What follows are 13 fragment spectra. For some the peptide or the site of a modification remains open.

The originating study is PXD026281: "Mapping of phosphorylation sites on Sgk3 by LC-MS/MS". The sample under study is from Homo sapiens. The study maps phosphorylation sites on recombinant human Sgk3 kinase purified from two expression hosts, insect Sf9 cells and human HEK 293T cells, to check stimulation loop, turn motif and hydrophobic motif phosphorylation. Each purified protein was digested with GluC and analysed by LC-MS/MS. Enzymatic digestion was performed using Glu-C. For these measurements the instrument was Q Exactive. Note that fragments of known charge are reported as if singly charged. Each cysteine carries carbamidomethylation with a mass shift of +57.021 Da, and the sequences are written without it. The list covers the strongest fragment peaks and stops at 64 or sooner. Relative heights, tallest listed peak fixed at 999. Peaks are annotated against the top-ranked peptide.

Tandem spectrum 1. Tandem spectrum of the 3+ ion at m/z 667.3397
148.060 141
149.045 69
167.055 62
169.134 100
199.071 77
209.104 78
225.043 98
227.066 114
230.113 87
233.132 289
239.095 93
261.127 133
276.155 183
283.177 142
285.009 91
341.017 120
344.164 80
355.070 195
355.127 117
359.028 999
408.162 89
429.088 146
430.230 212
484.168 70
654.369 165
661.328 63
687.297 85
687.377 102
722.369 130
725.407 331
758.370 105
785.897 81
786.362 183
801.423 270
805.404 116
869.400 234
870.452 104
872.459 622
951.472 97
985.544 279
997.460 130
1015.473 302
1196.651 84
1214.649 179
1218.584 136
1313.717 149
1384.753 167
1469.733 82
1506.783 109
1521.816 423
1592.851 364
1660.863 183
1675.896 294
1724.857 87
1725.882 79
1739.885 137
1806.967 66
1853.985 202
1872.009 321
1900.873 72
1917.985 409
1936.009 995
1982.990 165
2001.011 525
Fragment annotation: 872.459 [y(8)]; 1521.816 [y(14)]; 1592.851 [y(15)]; 1015.473 [b(9)]; 1675.896 [y(16)-CH4SO]; 233.132 [a(2)]; 985.544 [y(9)]; 801.423 [y(7)]; 869.400 [b(8)-H2O]; 430.230 [y(4)]; 276.155 [y(2)]; 786.362 [b(7)]; 1660.863 [b(16)-CH4SO]; 1214.649 [y(11)]; 1384.753 [y(13)]; 1313.717 [y(12)]; 283.177 [int. PGK]; 148.060 [y(1)]; 1739.885 [y(16)]; 261.127 [b(2)]; 997.460 [b(9)-H2O]; 722.369 [b(7)-CH4SO]; 1506.783 [b(14)-CH4SO]; 758.370 [a(7)]; 870.452 [y(16)(2+)]; 687.377 [y(6)]; 951.472 [b(9)-CH4SO]; 408.162 [b(3)]; 230.113 [int. TQ]; 1724.857 [b(16)]; 687.297 [b(6)]; 1469.733 [b(13)]; 785.897 [b(14)(2+)]; 344.164 [b(3)-CH4SO]; 209.104 [int. AH]
Peptide call: M(+15.99)LM(+15.99)AHAVTQLANRTPGKE, very high

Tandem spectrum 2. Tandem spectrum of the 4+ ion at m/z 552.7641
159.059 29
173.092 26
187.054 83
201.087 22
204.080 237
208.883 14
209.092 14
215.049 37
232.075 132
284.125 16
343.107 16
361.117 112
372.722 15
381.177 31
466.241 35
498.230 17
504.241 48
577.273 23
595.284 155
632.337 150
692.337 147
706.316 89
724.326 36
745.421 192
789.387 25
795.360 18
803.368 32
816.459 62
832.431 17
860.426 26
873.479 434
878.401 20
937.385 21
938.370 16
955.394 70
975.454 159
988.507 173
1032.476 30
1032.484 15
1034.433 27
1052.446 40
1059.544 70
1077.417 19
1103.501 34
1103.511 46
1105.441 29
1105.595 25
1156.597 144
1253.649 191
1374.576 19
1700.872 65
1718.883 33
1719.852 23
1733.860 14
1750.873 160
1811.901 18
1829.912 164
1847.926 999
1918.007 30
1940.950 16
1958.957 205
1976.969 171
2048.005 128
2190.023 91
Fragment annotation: 1847.926 [y(17)]; 873.479 [y(8)]; 204.080 [a(2)]; 1958.957 [y(18)-H2O]; 745.421 [y(6)]; 1253.649 [y(12)]; 988.507 [y(9)]; 1976.969 [y(18)]; 1829.912 [y(17)-H2O]; 1750.873 [y(16)]; 595.284 [int. PPRDE]; 632.337 [y(5)]; 692.337 [int. PPRDEP]; 1156.597 [y(11)]; 232.075 [b(2)]; 2048.005 [y(19)]; 361.117 [b(3)]; 1059.544 [y(10)]; 955.394 [b(8)]; 816.459 [y(7)]; 504.241 [y(4)]; 1052.446 [b(9)]; 466.241 [int. PPRD]; 381.177 [int. PPAD]; 1034.433 [b(9)-H2O]; 173.092 [int. AE-CO]; 201.087 [int. AE]; 937.385 [b(8)-H2O]; 1374.576 [b(13)-H2O]; 498.230 [int. PRDE]; 284.125 [int. PAD]; 938.370 [b(8)-NH3]; 343.107 [b(3)-H2O]; 1733.860 [y(16)-NH3]
Peptide call: CAEPPRDEPPADGALKRAEE, very high

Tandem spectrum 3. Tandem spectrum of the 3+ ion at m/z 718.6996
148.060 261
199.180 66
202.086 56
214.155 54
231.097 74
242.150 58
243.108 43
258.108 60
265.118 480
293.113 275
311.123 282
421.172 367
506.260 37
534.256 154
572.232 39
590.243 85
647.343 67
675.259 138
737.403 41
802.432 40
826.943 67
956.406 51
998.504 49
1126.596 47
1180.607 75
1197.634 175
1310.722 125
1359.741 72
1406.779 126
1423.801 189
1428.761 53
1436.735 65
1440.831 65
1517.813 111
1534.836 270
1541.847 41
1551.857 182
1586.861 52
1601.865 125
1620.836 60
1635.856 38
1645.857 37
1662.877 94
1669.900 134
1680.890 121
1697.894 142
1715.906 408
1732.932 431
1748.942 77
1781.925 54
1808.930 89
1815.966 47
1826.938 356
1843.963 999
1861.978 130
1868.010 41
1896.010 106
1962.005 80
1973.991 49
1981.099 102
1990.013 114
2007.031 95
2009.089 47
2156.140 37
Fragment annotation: 1843.963 [b(15)]; 265.118 [a(2)]; 1715.906 [b(14)]; 421.172 [b(3)]; 1826.938 [b(15)-NH3]; 311.123 [y(2)]; 293.113 [b(2)]; 148.060 [y(1)]; 534.256 [b(4)]; 1697.894 [b(14)-H2O]; 1861.978 [y(15)]; 1601.865 [b(13)]; 1990.013 [b(16)-NH3]; 2007.031 [b(16)]; 1359.741 [b(11)]; 647.343 [b(5)]; 258.108 [int. EQ]; 1620.836 [y(13)]; 242.150 [int. QL]; 214.155 [int. QL-CO]; 1973.991 [y(16)-NH3]; 1815.966 [a(15)]; 243.108 [int. NQ]; 506.260 [a(4)]
Peptide call: YEQLIAKNRKDIENQYE, very high

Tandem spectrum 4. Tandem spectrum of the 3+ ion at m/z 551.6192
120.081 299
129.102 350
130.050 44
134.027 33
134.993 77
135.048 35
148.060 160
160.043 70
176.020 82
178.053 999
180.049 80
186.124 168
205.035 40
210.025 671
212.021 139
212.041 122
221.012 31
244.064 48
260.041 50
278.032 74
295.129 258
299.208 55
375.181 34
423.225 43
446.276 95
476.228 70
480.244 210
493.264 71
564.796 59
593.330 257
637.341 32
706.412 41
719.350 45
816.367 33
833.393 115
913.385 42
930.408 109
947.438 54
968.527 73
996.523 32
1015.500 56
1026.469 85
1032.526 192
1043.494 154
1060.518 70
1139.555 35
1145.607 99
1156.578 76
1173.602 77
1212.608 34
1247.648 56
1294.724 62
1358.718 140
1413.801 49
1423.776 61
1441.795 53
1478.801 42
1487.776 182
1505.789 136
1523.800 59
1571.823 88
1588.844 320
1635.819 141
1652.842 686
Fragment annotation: 1652.842 [prec]; 120.081 [immonium F]; 295.129 [y(2)]; 593.330 [y(5)]; 480.244 [y(4)]; 1032.526 [a(9)]; 1487.776 [b(13)-H2O]; 148.060 [y(1)]; 1043.494 [b(9)-NH3]; 1358.718 [b(12)]; 1505.789 [b(13)]; 833.393 [b(7)]; 930.408 [b(8)-NH3]; 1145.607 [a(10)]; 446.276 [int. LGKF]; 1173.602 [b(10)]; 1156.578 [b(10)-NH3]; 1060.518 [b(9)]; 476.228 [b(4)]; 1294.724 [b(12)-CH4SO]; 299.208 [int. LGK]; 947.438 [b(8)]; 1441.795 [b(13)-CH4SO]; 719.350 [b(6)]; 130.050 [y(1)-H2O]; 423.225 [y(3)]; 706.412 [y(6)]; 1212.608 [b(11)-H2O]; 375.181 [b(3)]; 816.367 [b(7)-NH3]; 996.523 [b(9)-CH4SO]
Peptide call: RAM(+15.99)TKDNNLLGKFE, very high

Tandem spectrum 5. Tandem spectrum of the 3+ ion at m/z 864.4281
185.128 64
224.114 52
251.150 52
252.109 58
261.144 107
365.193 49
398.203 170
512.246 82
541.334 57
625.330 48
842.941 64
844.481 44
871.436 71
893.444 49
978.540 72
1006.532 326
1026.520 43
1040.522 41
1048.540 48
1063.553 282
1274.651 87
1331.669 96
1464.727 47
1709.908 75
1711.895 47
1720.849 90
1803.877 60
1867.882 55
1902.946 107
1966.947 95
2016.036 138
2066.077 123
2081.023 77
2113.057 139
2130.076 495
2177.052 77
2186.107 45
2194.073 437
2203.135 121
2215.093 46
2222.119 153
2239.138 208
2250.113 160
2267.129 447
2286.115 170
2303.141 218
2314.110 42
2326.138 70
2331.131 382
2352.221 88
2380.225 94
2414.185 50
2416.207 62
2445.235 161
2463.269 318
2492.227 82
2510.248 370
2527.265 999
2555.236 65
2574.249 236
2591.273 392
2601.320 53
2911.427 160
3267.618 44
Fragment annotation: 2130.076 [b(20)-CH4SO]; 2267.129 [b(21)-CH4SO]; 2194.073 [b(20)]; 2591.273 [prec]; 2331.131 [b(21)]; 1006.532 [b(9)]; 1063.553 [b(10)]; 2303.141 [a(21)]; 398.203 [y(3)]; 2016.036 [b(19)-CH4SO]; 1902.946 [b(18)-CH4SO]; 261.144 [y(2)]; 1331.669 [b(13)]; 1966.947 [b(18)]; 2380.225 [b(22)-CH4SO]; 1720.849 [b(16)]; 1274.651 [b(12)]; 512.246 [y(4)]; 2177.052 [b(20)-NH3]; 978.540 [a(9)]; 871.436 [y(7)]; 185.128 [b(2)]; 1803.877 [b(17)-CH4SO]; 1867.882 [b(17)]; 2414.185 [y(22)-CH4SO]; 365.193 [int. INH]; 625.330 [y(5)]; 1464.727 [y(13)-CH4SO]; 2215.093 [y(20)-CH4SO]; 2314.110 [b(21)-NH3]; 1040.522 [b(19)(2+)]
Peptide call: LAQTTRTAYGPNGM(+15.99)NKM(+15.99)VINHLE, very high

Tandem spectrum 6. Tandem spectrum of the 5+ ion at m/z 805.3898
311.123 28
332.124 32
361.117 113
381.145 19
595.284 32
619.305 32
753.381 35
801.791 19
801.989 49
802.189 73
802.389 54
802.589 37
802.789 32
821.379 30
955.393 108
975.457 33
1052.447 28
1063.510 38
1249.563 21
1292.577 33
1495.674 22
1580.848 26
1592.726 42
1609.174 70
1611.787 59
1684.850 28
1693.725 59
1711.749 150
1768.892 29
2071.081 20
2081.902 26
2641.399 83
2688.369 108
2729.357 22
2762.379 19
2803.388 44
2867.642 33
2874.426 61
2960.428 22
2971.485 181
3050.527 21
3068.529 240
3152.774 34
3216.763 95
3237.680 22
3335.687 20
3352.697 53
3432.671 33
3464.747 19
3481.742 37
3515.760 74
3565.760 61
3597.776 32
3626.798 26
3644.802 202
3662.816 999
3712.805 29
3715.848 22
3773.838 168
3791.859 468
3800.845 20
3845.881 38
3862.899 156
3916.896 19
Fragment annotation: 3662.816 [y(32)]; 3791.859 [y(33)]; 3068.529 [y(27)]; 3644.802 [y(32)-H2O]; 2971.485 [y(26)]; 3773.838 [y(33)-H2O]; 3862.899 [y(34)]; 361.117 [b(3)]; 2688.369 [y(23)]; 955.393 [b(8)]; 802.189 [prec-NH3(5+)+i]; 3565.760 [y(31)]; 2874.426 [y(25)]; 802.389 [prec-NH3(5+)+2i]; 801.989 [prec-NH3(5+)]; 2803.388 [y(24)]; 1592.726 [y(13)]; 3845.881 [y(34)-NH3]; 1063.510 [y(8)]; 802.589 [prec-NH3(5+)+3i]; 753.381 [y(6)]; 1292.577 [y(10)]; 3597.776 [b(32)]; 595.284 [int. PPRDE]; 3712.805 [b(33)]; 1052.447 [b(9)]; 311.123 [y(2)]; 2960.428 [b(27)]; 3050.527 [y(27)-H2O]; 801.791 [prec-H2O(5+)]
Peptide call: CAEPPRDEPPADGALKRAEELKTQANDYFKAKDYE, high

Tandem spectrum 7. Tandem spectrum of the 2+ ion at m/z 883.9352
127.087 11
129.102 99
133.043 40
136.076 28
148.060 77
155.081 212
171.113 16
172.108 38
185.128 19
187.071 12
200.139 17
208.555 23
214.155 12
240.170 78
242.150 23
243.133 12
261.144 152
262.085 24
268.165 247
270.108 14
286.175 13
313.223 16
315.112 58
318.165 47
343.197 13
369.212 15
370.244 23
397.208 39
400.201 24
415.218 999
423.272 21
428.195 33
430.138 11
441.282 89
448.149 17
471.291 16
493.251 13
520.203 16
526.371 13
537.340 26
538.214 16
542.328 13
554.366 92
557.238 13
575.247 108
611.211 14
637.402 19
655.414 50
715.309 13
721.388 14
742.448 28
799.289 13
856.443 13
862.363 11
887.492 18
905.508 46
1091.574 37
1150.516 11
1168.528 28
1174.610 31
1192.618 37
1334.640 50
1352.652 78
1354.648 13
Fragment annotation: 415.218 [y(4)]; 268.165 [int. PGL]; 155.081 [int. PG]; 261.144 [y(2)]; 575.247 [y(5)]; 554.366 [b(5)]; 441.282 [b(4)]; 1352.652 [b(12)]; 148.060 [y(1)]; 315.112 [int. CPG]; 1334.640 [b(12)-H2O]; 655.414 [b(6)]; 318.165 [y(3)]; 905.508 [b(8)]; 133.043 [immonium C(cam)]; 397.208 [y(4)-H2O]; 1192.618 [b(11)]; 1091.574 [b(10)]; 428.195 [int. CPGL]; 1174.610 [b(11)-H2O]; 742.448 [b(7)]; 136.076 [immonium Y]; 537.340 [b(5)-NH3]; 262.085 [int. TC]; 370.244 [int. KQI]; 242.150 [int. QI]; 423.272 [b(4)-H2O]; 185.128 [b(2)]; 637.402 [b(6)-H2O]; 887.492 [b(8)-H2O]; 200.139 [int. AK]; 448.149 [int. GETC]; 471.291 [int. KQIT]; 313.223 [b(3)]; 171.113 [int. GL]; 343.197 [int. QIT]; 526.371 [a(5)]; 557.238 [y(5)-H2O]; 187.071 [int. GE]; 214.155 [int. QI-CO]; 243.133 [y(2)-H2O]; 862.363 [y(8)]; 127.087 [int. PG-CO]
Peptide call: LAKQITSYGETCPGLE, very high

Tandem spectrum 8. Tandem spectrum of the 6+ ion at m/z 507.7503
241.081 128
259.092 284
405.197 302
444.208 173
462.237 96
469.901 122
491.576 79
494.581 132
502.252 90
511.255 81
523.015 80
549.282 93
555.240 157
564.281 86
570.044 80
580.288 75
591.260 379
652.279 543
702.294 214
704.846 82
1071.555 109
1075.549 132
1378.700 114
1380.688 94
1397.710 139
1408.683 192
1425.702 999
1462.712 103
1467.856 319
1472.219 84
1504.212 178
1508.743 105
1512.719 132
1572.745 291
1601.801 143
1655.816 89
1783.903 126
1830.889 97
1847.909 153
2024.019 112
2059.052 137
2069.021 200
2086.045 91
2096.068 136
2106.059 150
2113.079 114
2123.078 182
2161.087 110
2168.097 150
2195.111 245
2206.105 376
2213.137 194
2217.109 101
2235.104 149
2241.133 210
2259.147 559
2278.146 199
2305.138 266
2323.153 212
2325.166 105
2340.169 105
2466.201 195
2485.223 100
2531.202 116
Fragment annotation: 1425.702 [b(11)]; 2259.147 [b(18)-CH4SO]; 652.279 [b(5)]; 591.260 [y(5)]; 405.197 [y(3)]; 1572.745 [b(12)]; 259.092 [y(2)-H2O]; 2305.138 [b(18)-H2O]; 702.294 [y(6)-NH3]; 2323.153 [b(18)]; 1408.683 [b(11)-NH3]; 2123.078 [b(16)]; 444.208 [int. DAKE]; 1847.909 [b(14)]; 2106.059 [b(16)-NH3]; 1397.710 [a(11)]; 1783.903 [b(14)-CH4SO]; 1508.743 [b(12)-CH4SO]; 1830.889 [b(14)-NH3]; 462.237 [int. IYAN]; 1655.816 [b(13)-CH4SO]; 704.846 [b(11)-NH3(2+)]
Peptide call: HNERDRRIYANM(+15.99)FKKFAEQDAKEE, high

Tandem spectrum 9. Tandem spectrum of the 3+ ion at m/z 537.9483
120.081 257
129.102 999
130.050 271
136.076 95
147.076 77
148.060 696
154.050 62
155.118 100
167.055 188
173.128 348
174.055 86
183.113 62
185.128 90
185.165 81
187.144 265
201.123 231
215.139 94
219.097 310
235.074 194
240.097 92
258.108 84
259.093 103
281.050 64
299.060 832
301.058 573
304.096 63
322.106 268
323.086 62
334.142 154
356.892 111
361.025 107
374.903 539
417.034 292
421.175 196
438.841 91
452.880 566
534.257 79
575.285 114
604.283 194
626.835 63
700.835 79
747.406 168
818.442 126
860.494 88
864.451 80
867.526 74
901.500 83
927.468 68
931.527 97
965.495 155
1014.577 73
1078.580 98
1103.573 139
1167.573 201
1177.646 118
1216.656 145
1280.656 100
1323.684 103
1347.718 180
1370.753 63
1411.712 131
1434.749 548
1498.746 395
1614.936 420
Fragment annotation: 148.060 [y(1)]; 1434.749 [y(13)-CH4SO]; 1498.746 [y(13)]; 173.128 [a(2)]; 219.097 [y(2)]; 130.050 [y(1)-H2O]; 322.106 [int. SSM(+15.99)]; 201.123 [b(2)]; 421.175 [int. SSM(+15.99)V]; 1347.718 [y(12)-CH4SO]; 965.495 [y(8)]; 334.142 [int. SM(+15.99)V]; 1216.656 [b(11)-CH4SO]; 1411.712 [y(12)]; 1177.646 [y(10)]; 1280.656 [b(11)]; 1078.580 [y(9)]; 901.500 [y(8)-CH4SO]; 864.451 [y(7)]; 534.257 [b(5)]; 1014.577 [y(9)-CH4SO]; 304.096 [int. SSM(+15.99)-H2O]; 183.113 [b(2)-H2O]
Peptide call: ISSM(+15.99)VLTKM(+15.99)KEIAE, very high

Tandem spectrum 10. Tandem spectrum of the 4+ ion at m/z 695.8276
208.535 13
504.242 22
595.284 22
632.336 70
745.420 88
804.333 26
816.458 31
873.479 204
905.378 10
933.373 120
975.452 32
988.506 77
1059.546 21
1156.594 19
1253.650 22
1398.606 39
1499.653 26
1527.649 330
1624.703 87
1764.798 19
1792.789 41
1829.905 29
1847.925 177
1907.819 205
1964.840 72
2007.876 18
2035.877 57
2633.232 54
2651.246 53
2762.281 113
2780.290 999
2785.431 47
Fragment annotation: 2780.290 [prec]; 1527.649 [b(13)]; 1907.819 [b(17)]; 873.479 [y(8)]; 1847.925 [y(17)]; 933.373 [b(8)]; 745.420 [y(6)]; 1624.703 [b(14)]; 988.506 [y(9)]; 1964.840 [b(18)]; 632.336 [y(5)]; 2035.877 [b(19)]; 2633.232 [b(24)]; 1792.789 [b(16)]; 1398.606 [b(12)]; 816.458 [y(7)]; 1829.905 [y(17)-H2O]; 1499.653 [a(13)]; 804.333 [b(7)]; 504.242 [y(4)]; 1253.650 [y(12)]; 595.284 [int. PPRDE]; 1059.546 [y(10)]; 1156.594 [y(11)]; 1764.798 [a(16)]; 2007.876 [a(19)]; 905.378 [a(8)]
Peptide call: GERTECAEPPRDEPPADGALKRAEE, very high

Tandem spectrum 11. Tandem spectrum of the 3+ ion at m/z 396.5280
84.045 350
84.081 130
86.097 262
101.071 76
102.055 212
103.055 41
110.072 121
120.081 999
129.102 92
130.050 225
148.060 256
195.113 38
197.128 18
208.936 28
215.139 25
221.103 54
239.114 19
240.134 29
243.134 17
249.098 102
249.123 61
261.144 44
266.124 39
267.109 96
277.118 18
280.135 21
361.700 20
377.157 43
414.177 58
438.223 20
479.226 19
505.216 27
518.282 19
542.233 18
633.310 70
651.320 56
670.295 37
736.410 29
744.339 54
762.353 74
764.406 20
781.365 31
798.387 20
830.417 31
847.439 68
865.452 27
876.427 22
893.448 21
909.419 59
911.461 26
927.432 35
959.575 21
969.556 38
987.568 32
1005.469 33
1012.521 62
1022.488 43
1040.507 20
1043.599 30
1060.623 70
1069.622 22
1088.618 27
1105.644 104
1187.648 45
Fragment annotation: 120.081 [immonium F]; 84.045 [immonium E-H2O]; 86.097 [immonium L/I]; 148.060 [y(1)]; 130.050 [y(1)-H2O]; 102.055 [immonium E]; 84.081 [immonium K-NH3]; 110.072 [immonium H]; 249.098 [int. EH-H2O]; 267.109 [int. EH]; 101.071 [immonium Q]; 1012.521 [a(8)]; 249.123 [a(2)]; 909.419 [b(7)-H2O]; 414.177 [b(3)]; 261.144 [y(2)]; 266.124 [int. HQ]; 670.295 [b(5)]; 927.432 [b(7)]; 781.365 [b(6)-NH3]; 911.461 [y(7)]; 893.448 [y(7)-H2O]; 1040.507 [b(8)]; 798.387 [b(6)]; 518.282 [y(4)]; 239.114 [int. EH-CO]; 277.118 [b(2)]; 542.233 [b(4)]; 243.134 [y(2)-H2O]
Peptide call: FEHQQKELE, very high

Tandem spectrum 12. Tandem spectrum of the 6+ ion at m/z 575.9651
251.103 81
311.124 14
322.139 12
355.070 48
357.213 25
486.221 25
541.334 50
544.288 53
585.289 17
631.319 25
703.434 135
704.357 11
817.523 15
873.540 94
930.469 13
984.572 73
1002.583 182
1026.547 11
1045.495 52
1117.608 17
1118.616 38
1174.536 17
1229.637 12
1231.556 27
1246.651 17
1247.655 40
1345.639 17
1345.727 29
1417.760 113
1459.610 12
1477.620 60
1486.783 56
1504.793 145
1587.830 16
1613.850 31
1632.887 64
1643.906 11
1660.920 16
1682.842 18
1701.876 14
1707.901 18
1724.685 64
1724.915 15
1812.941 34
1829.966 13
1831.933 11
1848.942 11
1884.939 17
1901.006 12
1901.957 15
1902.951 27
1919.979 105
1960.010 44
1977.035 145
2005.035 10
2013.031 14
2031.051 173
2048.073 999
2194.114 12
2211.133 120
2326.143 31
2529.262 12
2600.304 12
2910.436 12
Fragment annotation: 541.334 [b(5)]; 2326.143 [y(20)]; 311.124 [y(2)]; 2910.436 [y(25)]; 1026.547 [b(9)]
Peptide call: AIKLDPHNHVLYSNRSAAYAKKGDYQKAYE, low

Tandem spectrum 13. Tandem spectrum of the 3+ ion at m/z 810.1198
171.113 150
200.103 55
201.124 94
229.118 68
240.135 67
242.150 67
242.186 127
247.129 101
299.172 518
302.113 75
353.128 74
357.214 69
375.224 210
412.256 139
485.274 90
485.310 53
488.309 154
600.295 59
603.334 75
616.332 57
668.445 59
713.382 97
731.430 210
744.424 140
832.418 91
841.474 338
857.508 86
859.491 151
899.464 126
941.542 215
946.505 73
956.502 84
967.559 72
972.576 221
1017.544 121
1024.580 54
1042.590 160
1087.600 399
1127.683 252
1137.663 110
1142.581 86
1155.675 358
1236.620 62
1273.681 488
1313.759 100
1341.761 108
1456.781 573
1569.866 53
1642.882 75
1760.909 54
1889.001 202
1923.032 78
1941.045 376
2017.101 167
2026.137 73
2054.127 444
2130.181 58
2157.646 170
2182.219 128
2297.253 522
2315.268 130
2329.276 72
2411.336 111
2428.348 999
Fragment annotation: 2428.348 [prec]; 1456.781 [b(13)]; 2297.253 [b(20)]; 299.172 [b(3)]; 1273.681 [y(10)]; 2054.127 [b(18)]; 1087.600 [y(9)]; 1941.045 [b(17)]; 1155.675 [b(11)]; 841.474 [y(7)-H2O]; 1127.683 [a(11)]; 972.576 [y(8)]; 941.542 [b(9)]; 375.224 [y(3)]; 731.430 [y(6)]; 1889.001 [y(16)]; 2017.101 [y(17)]; 1042.590 [b(10)]; 488.309 [y(4)]; 859.491 [y(7)]; 171.113 [b(2)]; 412.256 [b(4)]; 2182.219 [b(19)]; 242.186 [int. LK]; 1137.663 [b(11)-H2O]; 1341.761 [b(12)]; 247.129 [y(2)]; 1313.759 [a(12)]; 485.274 [int. DIQK]; 1923.032 [b(17)-H2O]; 302.113 [int. WD]; 603.334 [y(5)]; 2026.137 [a(18)]; 2329.276 [y(20)]; 357.214 [y(3)-H2O]; 229.118 [y(2)-H2O]; 242.150 [int. QL]; 668.445 [b(6)]; 2130.181 [y(18)]; 200.103 [int. AQ]; 1760.909 [y(15)]; 1024.580 [b(10)-H2O]; 1569.866 [b(14)]; 485.310 [int. KDLK]
Peptide call: VAQLKKSADTLWDIQKDLKDL, very high